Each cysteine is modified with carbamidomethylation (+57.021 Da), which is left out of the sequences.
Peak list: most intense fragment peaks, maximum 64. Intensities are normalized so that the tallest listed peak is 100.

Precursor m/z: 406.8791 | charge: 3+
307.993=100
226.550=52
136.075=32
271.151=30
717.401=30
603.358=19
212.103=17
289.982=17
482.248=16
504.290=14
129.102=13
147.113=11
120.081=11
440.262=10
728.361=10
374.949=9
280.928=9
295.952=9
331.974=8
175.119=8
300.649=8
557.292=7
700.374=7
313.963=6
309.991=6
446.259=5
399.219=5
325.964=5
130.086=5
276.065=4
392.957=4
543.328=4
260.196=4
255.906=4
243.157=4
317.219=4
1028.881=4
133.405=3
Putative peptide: RGGPNYQEGLK
Estimated confidence: very high, 99%
Mass error: +0.2 ppm | Measured neutral mass: 1217.615 Da | Stretches of unproven order: R1-G3, P4-N5, Y6-Q7
Assignments: 136.075 imm Y; 271.151 b3; 212.103 internal-GGP; 482.248 b5; 129.102 y1-H2O; 147.113 y1; 557.292 y5-NH3; 446.259 y4; 130.086 y1-NH3; 260.196 y2; 243.157 a3; 317.219 y3

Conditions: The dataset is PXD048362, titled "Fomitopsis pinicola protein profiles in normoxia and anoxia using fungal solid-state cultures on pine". The sample was sourced from Fomitopsis pinicola. Digest: trypsin. Instrument used: Orbitrap Exploris 480.